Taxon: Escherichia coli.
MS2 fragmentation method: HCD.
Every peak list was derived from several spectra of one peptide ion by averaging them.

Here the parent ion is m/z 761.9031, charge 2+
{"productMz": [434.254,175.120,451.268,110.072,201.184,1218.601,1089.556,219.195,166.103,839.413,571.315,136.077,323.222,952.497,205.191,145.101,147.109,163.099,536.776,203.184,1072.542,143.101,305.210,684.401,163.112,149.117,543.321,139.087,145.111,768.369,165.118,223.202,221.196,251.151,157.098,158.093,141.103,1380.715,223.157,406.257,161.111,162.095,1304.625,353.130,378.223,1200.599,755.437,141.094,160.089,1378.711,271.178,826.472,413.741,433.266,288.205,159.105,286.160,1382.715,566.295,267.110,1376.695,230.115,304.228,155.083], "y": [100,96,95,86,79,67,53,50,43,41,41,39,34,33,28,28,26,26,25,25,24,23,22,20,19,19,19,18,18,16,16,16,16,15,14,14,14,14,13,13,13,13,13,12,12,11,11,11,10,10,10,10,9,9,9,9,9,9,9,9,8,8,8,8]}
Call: (+304.21)-EHLAAMDYLR - firm, 99%
Mods: an iTRAQ 8-plex tag on the N-terminus
Chemical formula: C60[13C]7H107N18[15N]O19S
Calculated monoisotopic mass: 1521.7917 Da
Explained intensity: 52%
Bonds covered: 9 of 9
From protein: Protein translocase subunit SecA (secA, P10408)
Species: Escherichia coli
Stretches of unproven order: none
Fragment ions: y1 (175.120), y2 (288.205), y3 (451.268), y4 (566.295), y6 (768.369), y7 (839.413), y8 (952.497), y9 (1089.556), b1 (434.254), b2 (571.315), b3 (684.401), b4 (755.437), b5 (826.472), b5++ (413.741), b7 (1072.542), b7++ (536.776), y1-NH3 (158.093), y2-NH3 (271.178), a1 (406.257), a2 (543.321), HL-CO internal (223.157), HL internal (251.151), immonium H (110.072), immonium Y (136.077), whole tag (305.210)